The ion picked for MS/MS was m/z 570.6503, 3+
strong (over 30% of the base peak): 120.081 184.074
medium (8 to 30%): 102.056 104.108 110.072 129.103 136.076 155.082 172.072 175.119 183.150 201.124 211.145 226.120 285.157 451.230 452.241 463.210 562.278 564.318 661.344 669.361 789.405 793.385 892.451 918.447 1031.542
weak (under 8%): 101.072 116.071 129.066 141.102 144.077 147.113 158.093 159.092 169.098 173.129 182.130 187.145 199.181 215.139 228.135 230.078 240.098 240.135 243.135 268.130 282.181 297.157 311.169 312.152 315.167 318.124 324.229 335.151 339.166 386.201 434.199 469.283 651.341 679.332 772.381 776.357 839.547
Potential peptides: {"NGILAPLLEQVVQC[Carbamidomethyl]R": "99%"}
Molecular formula: C74H128N22O22S
Calculated mass: 1708.9294 Da
Intensity explained: 32%
Backbone bonds with an ion: 11 of 14
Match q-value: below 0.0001
Protein: Vacuolar protein sorting-associated protein 35 (NCU06284, Q7SAE6)
Neutral mass: 1708.929 Da
Stretches of unproven order: N1-G2, L4-A5, P6-L7
Ion assignments: 101.072 (imm(Q)) | 102.056 (imm(E)) | 144.077 (a2) | 158.093 (y1-NH3) | 172.072 (b2) | 175.119 (y1) | 268.130 (b3-NH3) | 282.181 (int(LAP)) | 285.157 (b3) | 318.124 (y2-NH3) | 324.229 (int(PLL)) | 335.151 (y2) | 463.210 (y3) | 469.283 (b5) | 562.278 (y4) | 661.344 (y5) | 772.381 (y6-NH3) | 789.405 (y6) | 918.447 (y7) | 1031.542 (y8)

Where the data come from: Species of origin: Neurospora crassa. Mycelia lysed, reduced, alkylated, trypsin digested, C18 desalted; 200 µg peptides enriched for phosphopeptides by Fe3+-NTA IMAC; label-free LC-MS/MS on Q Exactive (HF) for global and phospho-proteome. Conditions of this sample: strain: FGSC 2489; genotype: wild type; medium: Vogel's salts, pre-grown on 2% sucrose; treatment: cellobiose; dose: 0.5%; time: 2 minute. Proteins were cut into peptides with trypsin.